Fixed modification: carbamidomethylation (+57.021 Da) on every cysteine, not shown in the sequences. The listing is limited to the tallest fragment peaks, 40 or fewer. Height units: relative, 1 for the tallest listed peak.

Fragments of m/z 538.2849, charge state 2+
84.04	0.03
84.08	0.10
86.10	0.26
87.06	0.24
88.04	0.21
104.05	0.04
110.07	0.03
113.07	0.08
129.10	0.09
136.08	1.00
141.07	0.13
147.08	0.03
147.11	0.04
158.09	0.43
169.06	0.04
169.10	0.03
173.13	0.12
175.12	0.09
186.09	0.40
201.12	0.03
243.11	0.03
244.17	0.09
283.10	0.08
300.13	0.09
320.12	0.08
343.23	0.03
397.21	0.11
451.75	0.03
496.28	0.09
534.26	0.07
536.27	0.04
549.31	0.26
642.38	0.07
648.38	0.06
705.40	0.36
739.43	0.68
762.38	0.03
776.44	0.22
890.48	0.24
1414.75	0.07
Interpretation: NANAGVFNLR
Confidence in the match: 99%
Monoisotopic mass: 1074.5570 Da
Precursor mass error: -1.7 ppm
Matched intensity: 46%
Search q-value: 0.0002
Taxon: Nematostella vectensis
Stretches of unproven order: N1-A2, F7-L9
Marked peaks:
86.10  immonium L/I
87.06  a1
158.09  a2
169.06  b2-NH3
175.12  y1
186.09  b2
243.11  internal NAG
283.10  b3-NH3
300.13  b3
549.31  y4
648.38  y5
705.40  y6
776.44  y7
890.48  y8

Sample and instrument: Organism(s): Nematostella vectensis. The digestion used trypsin. For these measurements the instrument was Q Exactive. Charge deconvolution was applied to those fragments whose charge was readable.